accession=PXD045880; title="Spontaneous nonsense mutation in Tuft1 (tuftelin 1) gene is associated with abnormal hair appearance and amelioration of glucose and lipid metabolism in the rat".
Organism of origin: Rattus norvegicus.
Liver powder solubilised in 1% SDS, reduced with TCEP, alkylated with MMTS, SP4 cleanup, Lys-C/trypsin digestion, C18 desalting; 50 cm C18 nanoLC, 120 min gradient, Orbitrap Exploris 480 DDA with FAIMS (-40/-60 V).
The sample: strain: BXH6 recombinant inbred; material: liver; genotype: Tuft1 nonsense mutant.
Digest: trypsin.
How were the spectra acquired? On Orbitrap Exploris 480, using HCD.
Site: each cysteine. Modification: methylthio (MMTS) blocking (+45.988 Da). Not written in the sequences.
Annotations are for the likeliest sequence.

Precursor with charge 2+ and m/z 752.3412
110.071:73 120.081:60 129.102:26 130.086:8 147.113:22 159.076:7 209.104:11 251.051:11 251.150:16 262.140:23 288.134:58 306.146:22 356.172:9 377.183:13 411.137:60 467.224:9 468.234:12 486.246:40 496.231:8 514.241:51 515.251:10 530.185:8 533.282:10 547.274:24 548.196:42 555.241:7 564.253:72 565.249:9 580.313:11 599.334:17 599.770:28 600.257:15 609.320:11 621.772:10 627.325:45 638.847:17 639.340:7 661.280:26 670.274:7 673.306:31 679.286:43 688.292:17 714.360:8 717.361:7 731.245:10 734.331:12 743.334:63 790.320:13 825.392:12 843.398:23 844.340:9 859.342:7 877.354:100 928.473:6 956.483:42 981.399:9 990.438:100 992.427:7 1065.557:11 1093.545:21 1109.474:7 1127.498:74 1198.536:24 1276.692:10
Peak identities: 110.071 H immonium; 120.081 F immonium; 129.102 y1-18; 130.086 y1-17; 147.113 y1; 159.076 b2; 209.104 internal AH; 251.150 internal HL; 262.140 y2; 288.134 b3-18; 306.146 b3; 356.172 internal FAH; 377.183 b4; 411.137 y3; 467.224 internal HLSE; 486.246 a5; 496.231 b5-18; 514.241 b5; 530.185 y4-18; 547.274 b10(2+); 548.196 y4; 564.253 y9(2+); 599.334 a6; 599.770 y10(2+); 609.320 b6-18; 621.772 b11(2+); 627.325 b6; 661.280 y5; 673.306 y11(2+); 679.286 b12(2+); 714.360 b7; 743.334 precursor-18(2+); 790.320 y6; 825.392 b8-18; 843.398 b8; 859.342 y7-18; 877.354 y7; 956.483 b9; 990.438 y8; 1093.545 b10; 1127.498 y9; 1198.536 y10
What it could be:
1) GTFAHLSELHCDK: 0.99
Modifications: only the fixed ones
Monoisotopic mass: 1502.6646 Da
Intensity explained: 86%
Cleavages seen: 11 of 12
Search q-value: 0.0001